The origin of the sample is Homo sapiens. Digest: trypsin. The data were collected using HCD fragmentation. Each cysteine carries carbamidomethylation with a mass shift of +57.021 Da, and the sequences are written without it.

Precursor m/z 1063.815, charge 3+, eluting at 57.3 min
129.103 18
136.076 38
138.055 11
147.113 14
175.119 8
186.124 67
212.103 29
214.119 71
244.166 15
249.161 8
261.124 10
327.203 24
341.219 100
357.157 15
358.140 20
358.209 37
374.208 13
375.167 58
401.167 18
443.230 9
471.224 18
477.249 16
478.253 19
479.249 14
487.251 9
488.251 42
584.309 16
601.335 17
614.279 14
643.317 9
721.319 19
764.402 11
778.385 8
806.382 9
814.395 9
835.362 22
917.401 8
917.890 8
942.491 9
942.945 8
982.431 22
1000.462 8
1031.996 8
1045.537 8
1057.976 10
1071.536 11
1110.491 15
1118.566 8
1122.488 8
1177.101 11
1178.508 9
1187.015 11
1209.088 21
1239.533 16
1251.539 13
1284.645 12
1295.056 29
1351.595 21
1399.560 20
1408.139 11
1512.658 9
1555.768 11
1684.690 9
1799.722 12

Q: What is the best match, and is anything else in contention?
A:
1. NPYLLSEEEDDDVDGDVNVEKNETEPPK, 0.99

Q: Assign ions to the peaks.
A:
129.103 y1-H2O
136.076 immonium Y
147.113 y1
186.124 int. VN-CO
212.103 b2
214.119 int. VN
244.166 y2
261.124 int. PY
341.219 y3
357.157 b3-H2O
358.140 b3-NH3
374.208 int. PYL
375.167 b3
471.224 b4-NH3
488.251 b4
584.309 b5-NH3
601.335 b5
778.385 y14^2+
814.395 y7
942.491 y8
942.945 y17^2+
1000.462 y18^2+
1057.976 y19^2+
1071.536 y9
1122.488 y20^2+
1178.508 y21-NH3^2+
1187.015 y21^2+
1251.539 y22^2+
1284.645 y11
1295.056 y23^2+
1351.595 y24^2+
1408.139 y25^2+
1555.768 y14

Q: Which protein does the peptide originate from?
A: Ribosome quality control complex subunit NEMF (NEMF, O60524), residues 412 to 439.

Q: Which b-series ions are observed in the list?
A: b2, b3, b4 and b5.

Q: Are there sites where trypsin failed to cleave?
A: Number missed: 1, directly after K21.

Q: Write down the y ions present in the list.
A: y1, y2, y3, y7, y8, y9, y11, y14, y17, y18, y19, y20, y21, y22, y23, y24 and y25.